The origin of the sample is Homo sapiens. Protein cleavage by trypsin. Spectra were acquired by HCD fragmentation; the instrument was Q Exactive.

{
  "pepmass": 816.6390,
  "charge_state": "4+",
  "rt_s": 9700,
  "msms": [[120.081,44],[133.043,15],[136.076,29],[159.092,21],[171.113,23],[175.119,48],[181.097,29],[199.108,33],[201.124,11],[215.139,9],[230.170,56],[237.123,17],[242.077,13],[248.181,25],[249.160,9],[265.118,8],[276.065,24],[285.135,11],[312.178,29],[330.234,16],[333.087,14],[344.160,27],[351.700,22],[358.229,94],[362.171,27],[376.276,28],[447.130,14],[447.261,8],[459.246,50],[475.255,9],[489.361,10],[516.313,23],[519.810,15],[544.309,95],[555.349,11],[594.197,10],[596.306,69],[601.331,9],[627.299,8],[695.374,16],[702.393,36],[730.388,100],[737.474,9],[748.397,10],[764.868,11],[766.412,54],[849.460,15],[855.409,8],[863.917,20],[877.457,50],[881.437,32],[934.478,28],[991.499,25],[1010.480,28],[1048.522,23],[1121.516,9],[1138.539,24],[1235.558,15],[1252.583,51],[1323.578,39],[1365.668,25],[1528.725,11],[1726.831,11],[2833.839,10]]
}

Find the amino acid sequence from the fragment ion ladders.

The precursor at m/z 816.6390, charge 4+, has a neutral mass of 3262.527 Da.

y ions, from the C-terminus, starting at water plus a proton (19.018):
y1 175.119: +156.101 = R
y2 312.178: +137.059 = H
y3 459.246: +147.068 = F
y4 596.306: +137.060 = H
y5 695.374: +99.068 = V
y6 766.412: +71.038 = A
y7 881.437: +115.025 = D
y8 1010.480: +129.043 = E
y9 1138.539: +128.059 = Q
y10 1252.583: +114.044 = N
y11 1365.668: +113.085 = L/I
y12 1528.725: +163.057 = Y
y14 1726.831: +198.106 = a gap, perhaps P + T
What remains between the final y ion and the whole peptide (MH+)? 1536.70 = a gap, left open

b series read N-terminus first; origin at a proton (1.007):
b1 358.229: +357.222 = Q with the terminal +229.16
b2 544.309: +186.080 = W
b3 730.388: +186.079 = W
b4 877.457: +147.069 = F
b5 934.478: +57.021 = G
b6 991.499: +57.021 = G
b7 1048.522: +57.023 = G
b9 1323.578: +275.056 = a gap, perhaps C(+57.02) + D

Between the cleavages of b 1323.578 and y 1726.831, by the precursor mass: 214.13 = a gap, perhaps L/I + T

Combined: (tmt)-QWWFGGG(275.056 Da)(214.13 Da)(198.106 Da)YLNQEDAVHFHR. These steps give only the mass of each gap. L stands for leucine or isoleucine, which have the same mass.

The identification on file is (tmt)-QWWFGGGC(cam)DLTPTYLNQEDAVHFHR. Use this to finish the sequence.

The gap of 275.056 is C(cam)D, calculated 275.058.
The gap of 214.13 is LT, calculated 214.132.
The gap of 198.106 is PT, calculated 198.100.
Total: 3262.525 Da calculated, 3262.527 Da from the precursor.

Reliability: 99%
Fragment matches:
* 120.081 = immonium F
* 133.043 = immonium C(cam)
* 136.076 = immonium Y
* 159.092 = immonium W
* 171.113 = AV internal
* 175.119 = y(1)
* 181.097 = TP-H2O internal
* 199.108 = TP internal
* 215.139 = LT internal
* 230.170 = cleaved tag
* 237.123 = TY-CO internal
* 265.118 = TY internal
* 276.065 = C(cam)D internal
* 285.135 = HF internal
* 312.178 = y(2)
* 330.234 = a(1)
* 333.087 = GC(cam)D internal
* 344.160 = PTY-H2O internal
* 358.229 = b(1)
* 362.171 = PTY internal
* 459.246 = y(3)
* 475.255 = PTYL internal
* 516.313 = a(2)
* 544.309 = b(2)
* 596.306 = y(4)
* 695.374 = y(5)
* 702.393 = a(3)
* 730.388 = b(3)
* 764.868 = y(12)^2
* 766.412 = y(6)
* 849.460 = a(4)
* 855.409 = y(14)-NH3^2
* 863.917 = y(14)^2
* 877.457 = b(4)
* 881.437 = y(7)
* 934.478 = b(5)
* 991.499 = b(6)
* 1010.480 = y(8)
* 1048.522 = b(7)
* 1121.516 = y(9)-NH3
* 1138.539 = y(9)
* 1235.558 = y(10)-NH3
* 1252.583 = y(10)
* 1323.578 = b(9)
* 1365.668 = y(11)
* 1528.725 = y(12)
* 1726.831 = y(14)